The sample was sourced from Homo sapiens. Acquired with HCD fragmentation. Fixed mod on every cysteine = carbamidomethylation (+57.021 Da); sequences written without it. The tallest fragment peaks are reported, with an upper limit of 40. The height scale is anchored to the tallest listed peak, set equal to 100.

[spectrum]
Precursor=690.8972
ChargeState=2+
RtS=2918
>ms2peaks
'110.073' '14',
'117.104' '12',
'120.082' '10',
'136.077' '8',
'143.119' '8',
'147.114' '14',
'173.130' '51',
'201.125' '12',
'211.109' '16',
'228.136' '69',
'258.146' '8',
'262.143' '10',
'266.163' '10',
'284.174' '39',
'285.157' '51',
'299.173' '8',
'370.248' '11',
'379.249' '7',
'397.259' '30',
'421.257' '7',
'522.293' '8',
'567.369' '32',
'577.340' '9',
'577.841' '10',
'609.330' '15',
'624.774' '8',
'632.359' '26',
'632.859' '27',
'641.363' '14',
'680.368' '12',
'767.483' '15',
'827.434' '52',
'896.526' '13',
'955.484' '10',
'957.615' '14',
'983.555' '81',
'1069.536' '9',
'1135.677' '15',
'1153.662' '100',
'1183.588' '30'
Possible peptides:
#1 VQGLSETVGILHK: near certain
Modifications: none
Molecular formula: C61H105N17O19
Theoretical neutral mass: 1379.7773 Da
Cleavages seen: 10 of 12
From protein: GRAM domain-containing protein 2B (GRAMD2B, Q96HH9)
Location: 322-334
Precursor neutral mass: 1379.780 Da
Order not shown by the fragments: T7-V8, G9-I10
Annotation: Imm-H at 110.073, y1 at 147.114, int. LS-CO at 173.130, int. LS at 201.125, b2-NH3 at 211.109, b2 at 228.136, int. GLS at 258.146, y2-H2O at 266.163, y2 at 284.174, b3 at 285.157, int. QGL at 299.173, y3-H2O at 379.249, y3 at 397.259, int. GILH at 421.257, y5 at 567.369, y11++ at 577.340, y11++ iso1 at 577.841, b12-NH3++ at 609.330, y12-H2O++ at 632.359, y12-NH3++ at 632.859, y12++ at 641.363, y7 at 767.483, y8 at 896.526, y9 at 983.555, y11 at 1153.662